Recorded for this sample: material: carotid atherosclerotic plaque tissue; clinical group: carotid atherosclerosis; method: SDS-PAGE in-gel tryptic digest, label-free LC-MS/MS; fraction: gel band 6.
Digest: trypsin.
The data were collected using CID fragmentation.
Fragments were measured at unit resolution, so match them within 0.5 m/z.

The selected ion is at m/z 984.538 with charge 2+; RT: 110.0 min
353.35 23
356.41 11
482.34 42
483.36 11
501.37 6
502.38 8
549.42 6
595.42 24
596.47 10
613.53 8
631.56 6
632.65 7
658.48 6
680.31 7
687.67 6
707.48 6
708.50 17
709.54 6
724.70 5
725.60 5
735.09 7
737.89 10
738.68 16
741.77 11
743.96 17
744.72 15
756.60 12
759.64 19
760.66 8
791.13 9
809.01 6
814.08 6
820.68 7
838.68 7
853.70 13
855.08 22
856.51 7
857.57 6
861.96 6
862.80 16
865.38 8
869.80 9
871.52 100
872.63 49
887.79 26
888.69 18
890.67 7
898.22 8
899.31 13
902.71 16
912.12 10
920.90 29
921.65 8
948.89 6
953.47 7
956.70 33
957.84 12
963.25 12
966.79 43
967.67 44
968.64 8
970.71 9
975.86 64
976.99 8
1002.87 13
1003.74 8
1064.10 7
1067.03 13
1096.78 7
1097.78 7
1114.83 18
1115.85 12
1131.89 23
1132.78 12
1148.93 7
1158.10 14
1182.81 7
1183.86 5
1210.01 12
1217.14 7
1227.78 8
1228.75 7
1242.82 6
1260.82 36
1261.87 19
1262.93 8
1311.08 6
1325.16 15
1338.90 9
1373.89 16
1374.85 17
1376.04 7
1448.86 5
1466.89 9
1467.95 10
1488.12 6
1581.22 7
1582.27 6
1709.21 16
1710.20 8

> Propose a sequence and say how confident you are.
1. (pyro)-QQLELLEEDKKELELK: 0.90

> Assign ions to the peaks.
b3 = 353.35 | b4 = 482.34 | b4 isotope = 483.36 | y4 = 502.38 | b5 = 595.42 | b5 isotope = 596.47 | y5-H2O = 613.53 | y5 = 631.56 | y11++ = 687.67 | b6 = 708.50 | b6 isotope = 709.54 | y12-H2O++ = 735.09 | y6 = 759.64 | y6 isotope = 760.66 | b7-NH3 = 820.68 | b14++ = 855.08 | y14++ = 865.38 | y7 = 887.79 | y7 isotope = 888.69 | b8 = 966.79 | parent-H2O++ = 975.86 | y8 = 1002.87 | y8 isotope = 1003.74 | y9 = 1131.89 | y9 isotope = 1132.78 | y10-H2O = 1242.82 | y10 = 1260.82 | y10 isotope = 1261.87 | y11 = 1373.89 | y11 isotope = 1374.85 | b12-H2O = 1448.86 | b12 = 1466.89 | b12 isotope = 1467.95

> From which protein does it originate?
Shootin-1 (SHTN1, A0MZ66), residues 308 to 323.

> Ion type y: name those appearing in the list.
y4, y5, y6, y7, y8, y9, y10, y11 and y14.